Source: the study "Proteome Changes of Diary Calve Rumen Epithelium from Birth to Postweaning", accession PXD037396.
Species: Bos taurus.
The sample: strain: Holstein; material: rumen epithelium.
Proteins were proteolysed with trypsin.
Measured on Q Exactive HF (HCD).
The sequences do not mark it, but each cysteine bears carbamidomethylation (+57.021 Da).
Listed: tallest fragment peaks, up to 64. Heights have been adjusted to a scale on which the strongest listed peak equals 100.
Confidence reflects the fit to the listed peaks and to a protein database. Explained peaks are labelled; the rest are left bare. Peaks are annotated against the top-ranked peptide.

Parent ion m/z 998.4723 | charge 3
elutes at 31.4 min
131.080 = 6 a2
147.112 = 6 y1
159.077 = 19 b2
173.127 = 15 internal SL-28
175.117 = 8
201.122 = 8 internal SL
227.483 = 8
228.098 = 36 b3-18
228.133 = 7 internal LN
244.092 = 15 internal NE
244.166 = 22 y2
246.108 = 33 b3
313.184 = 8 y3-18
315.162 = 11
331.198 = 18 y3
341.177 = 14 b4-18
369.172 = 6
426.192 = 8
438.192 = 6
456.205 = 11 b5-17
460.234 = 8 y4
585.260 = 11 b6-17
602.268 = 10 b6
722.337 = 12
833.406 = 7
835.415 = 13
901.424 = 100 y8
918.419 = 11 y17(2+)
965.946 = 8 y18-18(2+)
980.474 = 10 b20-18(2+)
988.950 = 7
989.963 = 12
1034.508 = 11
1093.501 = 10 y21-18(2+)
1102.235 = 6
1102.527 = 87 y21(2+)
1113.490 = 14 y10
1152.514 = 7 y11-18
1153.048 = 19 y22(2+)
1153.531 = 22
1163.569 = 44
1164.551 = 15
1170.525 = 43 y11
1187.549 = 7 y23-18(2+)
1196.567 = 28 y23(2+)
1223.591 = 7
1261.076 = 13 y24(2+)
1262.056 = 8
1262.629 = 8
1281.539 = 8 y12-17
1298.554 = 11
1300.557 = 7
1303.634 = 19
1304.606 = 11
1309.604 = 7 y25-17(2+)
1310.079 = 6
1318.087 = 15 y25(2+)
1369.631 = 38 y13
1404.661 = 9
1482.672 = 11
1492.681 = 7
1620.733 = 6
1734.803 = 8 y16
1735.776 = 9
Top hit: SASLNESTPTGITDHIAQGPDPNTEESPK, almost certain, 99%
PTMs: none
Formula: C124H197N35O51
Theoretical neutral mass: 2992.3898 Da
Precursor error: +1.8 ppm
Matched intensity: 68%
Measured neutral mass: 2992.395 Da
Stretches of unproven order: S1-A2, P9-I12, D14-I16, A17-Q18, P20-D21, P22-E25